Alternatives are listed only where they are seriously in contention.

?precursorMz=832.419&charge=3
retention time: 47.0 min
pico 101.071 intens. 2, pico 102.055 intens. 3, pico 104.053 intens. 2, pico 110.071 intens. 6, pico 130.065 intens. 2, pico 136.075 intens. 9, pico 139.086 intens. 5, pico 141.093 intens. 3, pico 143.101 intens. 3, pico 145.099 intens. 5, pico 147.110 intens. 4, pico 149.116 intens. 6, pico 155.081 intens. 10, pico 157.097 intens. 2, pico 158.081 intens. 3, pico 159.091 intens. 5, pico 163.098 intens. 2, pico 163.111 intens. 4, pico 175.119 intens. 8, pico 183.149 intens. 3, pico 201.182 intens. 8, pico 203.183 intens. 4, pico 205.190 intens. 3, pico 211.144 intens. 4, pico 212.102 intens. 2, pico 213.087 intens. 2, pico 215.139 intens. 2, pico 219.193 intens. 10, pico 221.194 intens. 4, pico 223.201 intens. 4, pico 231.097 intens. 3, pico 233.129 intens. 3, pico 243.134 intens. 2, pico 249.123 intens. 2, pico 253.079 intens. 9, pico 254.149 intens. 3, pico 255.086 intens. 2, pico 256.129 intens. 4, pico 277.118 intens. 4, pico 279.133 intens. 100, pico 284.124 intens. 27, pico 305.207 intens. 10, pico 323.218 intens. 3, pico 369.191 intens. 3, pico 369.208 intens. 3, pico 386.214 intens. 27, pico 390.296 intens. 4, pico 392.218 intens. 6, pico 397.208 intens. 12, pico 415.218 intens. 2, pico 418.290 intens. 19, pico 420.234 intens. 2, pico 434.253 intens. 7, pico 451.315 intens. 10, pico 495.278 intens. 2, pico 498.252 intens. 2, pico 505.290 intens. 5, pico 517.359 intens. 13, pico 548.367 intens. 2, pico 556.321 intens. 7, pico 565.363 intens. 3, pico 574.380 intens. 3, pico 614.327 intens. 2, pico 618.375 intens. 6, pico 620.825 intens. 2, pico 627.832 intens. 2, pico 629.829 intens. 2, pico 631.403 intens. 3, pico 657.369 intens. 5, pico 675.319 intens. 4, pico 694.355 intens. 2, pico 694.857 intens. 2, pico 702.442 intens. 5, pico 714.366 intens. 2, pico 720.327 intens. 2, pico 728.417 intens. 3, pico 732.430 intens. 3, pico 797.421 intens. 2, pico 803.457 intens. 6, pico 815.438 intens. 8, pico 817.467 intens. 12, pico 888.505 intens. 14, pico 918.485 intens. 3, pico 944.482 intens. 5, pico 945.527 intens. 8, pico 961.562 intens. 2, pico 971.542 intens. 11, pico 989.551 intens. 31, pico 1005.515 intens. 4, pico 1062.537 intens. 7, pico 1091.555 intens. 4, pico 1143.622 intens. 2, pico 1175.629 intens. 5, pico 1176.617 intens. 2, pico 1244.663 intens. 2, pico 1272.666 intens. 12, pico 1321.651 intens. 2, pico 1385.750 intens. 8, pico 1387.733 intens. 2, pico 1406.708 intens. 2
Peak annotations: nothing assigned
Putative IDs: no peptide assigned
Precursor neutral mass: 2494.235 Da

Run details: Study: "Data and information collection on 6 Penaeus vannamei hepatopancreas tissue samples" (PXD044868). The sample originates from Penaeus vannamei. Conditions of this sample: material: hepatopancreas; treatment: white spot syndrome virus infection; time: 12 h post infection. Cleavage enzyme: trypsin. The measurements were made on Q Exactive HF.